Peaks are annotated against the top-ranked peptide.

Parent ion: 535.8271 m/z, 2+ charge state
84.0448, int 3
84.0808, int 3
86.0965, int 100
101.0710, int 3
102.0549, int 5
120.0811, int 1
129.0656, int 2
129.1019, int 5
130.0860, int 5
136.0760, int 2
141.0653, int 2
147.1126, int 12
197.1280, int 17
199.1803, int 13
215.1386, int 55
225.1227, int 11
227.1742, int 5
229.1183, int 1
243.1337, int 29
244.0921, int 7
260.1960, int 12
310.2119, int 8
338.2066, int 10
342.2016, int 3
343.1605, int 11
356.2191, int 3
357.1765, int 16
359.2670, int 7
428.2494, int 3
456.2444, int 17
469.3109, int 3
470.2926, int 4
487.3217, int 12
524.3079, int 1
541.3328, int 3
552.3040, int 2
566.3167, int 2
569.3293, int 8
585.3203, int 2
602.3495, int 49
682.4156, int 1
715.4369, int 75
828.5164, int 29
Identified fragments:
  147.1126 y1+ +K
  260.1960 y2+ +L
  359.2670 y3+ +V
  487.3217 y4+ +Q
  602.3495 y5+ +D
  715.4369 y6+ +L
  828.5164 y7+ +I
  243.1337 b2+ +EL
  356.2191 b3+ +I
  129.1019 y1-H2O+
  130.0860 y1-NH3+
  469.3109 y4-H2O+
  470.2926 y4-NH3+
  585.3203 y5-NH3+
  225.1227 b2-H2O+
  338.2066 b3-H2O+
  566.3167 b5-H2O+
  102.0549 a1+
  215.1386 a2+
  199.1803 internal-LI-CO
  227.1742 internal-LI
  229.1183 internal-LD
  244.0921 internal-DQ
  342.2016 internal-ILD
  343.1605 internal-DQV
  357.1765 internal-LDQ
  456.2444 internal-LDQV
  84.0448 imm E-H2O
  84.0808 imm K-NH3
  86.0965 imm L/I
  101.0710 imm Q
Ranking: {"ELILDQVLK": "99%"}
PTMs: none; Formula: C49H87N11O15; Monoisotopic mass: 1069.6383 Da; Precursor error: +1.2 ppm; Intensity explained: 91%; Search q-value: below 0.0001; Organism: Sordaria macrospora; Precursor neutral mass: 1069.640 Da; Residues whose order the peaks leave open: E1-L2

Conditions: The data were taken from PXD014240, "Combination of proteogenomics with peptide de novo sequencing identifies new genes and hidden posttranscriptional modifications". The material is from Sordaria macrospora. Sample conditions: strain: R19027 (wild type); genotype: wild type; genome: PRJNA391581; material: mycelium; time: 7 days; medium: BMM liquid medium; method: trypsin digestion, pH 8. The proteins had been digested by trypsin.